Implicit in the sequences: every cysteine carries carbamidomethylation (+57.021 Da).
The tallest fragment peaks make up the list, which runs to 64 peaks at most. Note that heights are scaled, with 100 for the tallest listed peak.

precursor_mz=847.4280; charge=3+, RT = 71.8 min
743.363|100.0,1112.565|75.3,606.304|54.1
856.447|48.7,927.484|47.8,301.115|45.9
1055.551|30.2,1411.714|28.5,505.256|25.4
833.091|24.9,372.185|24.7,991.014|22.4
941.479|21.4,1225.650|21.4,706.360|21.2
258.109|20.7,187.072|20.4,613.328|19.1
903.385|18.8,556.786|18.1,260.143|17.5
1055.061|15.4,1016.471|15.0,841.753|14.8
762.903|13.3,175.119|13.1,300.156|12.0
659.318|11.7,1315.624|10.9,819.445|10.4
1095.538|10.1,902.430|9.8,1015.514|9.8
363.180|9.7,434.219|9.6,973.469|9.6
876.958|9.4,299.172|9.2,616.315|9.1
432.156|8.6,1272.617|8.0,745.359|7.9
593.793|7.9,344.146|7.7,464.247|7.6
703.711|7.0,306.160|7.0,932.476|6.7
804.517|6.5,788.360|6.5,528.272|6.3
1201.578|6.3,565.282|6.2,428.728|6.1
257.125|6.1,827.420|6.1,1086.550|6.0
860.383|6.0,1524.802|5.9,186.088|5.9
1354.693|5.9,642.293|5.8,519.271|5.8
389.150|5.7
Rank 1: [+43.0058]-AGEMKVEDLLGELGQAIHTAQMR (0.90)
Modifications: carbamylation on the N-terminus | Calculated mass: 2539.2523 Da | Explained intensity: 87% | Bond coverage: 20 of 22 | Protein match: Uncharacterized protein (NITINOP_2019, A0A0S4KT89) | Species: Candidatus Nitrospira | Observed mass: 2539.262 Da | Residues whose order the peaks leave open: A1-E3
Peaks accounted for: 175.119: y1+, 306.160: y2+, 434.219: y3+, 505.256: y4+, 606.304: y5+, 743.363: y6+, 372.185: y6++, 856.447: y7+, 428.728: y7++, 927.484: y8+, 464.247: y8++, 1055.551: y9+, 528.272: y9++, 1112.565: y10+, 556.786: y10++, 1225.650: y11+, 613.328: y11++, 1354.693: y12+, 1411.714: y13+, 706.360: y13++, 1524.802: y14+, 762.903: y14++, 819.445: y15++, 876.958: y16++, 941.479: y17++, 991.014: y18++, 1055.061: y19++, 301.115: b3+, 432.156: b4+, 659.318: b6+, 788.360: b7+, 903.385: b8+, 1016.471: b9+, 565.282: b10++, 593.793: b11++, 1315.624: b12+, 363.180: y6-H2O++, 519.271: y9-H2O++, 1095.538: y10-NH3+, 932.476: y17-H2O++, 642.293: b6-NH3+, 841.753: prec-NH3+++, 186.088: int(GQ), 187.072: int(GE), 257.125: int(GQA), 260.143: int(MK), 299.172: int(LGQ), 300.156: int(LGE), 344.146: int(VED)

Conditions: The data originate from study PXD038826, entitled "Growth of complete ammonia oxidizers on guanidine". The sample derives from Candidatus Nitrospira inopinata. Enzymatic digestion was performed using trypsin. Mass spectrometer: Q Exactive HF. Fragmentation method: HCD.